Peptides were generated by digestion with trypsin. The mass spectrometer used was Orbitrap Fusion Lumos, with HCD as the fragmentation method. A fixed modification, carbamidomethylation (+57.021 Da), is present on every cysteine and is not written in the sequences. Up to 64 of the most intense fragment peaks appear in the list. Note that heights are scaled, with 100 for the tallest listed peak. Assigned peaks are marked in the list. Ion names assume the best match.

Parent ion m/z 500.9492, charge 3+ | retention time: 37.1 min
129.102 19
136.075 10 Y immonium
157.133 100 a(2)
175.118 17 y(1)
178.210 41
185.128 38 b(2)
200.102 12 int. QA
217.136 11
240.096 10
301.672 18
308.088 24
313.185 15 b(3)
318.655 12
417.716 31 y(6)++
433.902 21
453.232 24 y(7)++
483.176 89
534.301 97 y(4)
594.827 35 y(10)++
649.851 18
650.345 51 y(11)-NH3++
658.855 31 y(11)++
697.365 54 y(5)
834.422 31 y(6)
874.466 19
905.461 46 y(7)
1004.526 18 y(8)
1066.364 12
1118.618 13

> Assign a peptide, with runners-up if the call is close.
ALQALVAHYPVYR - 99%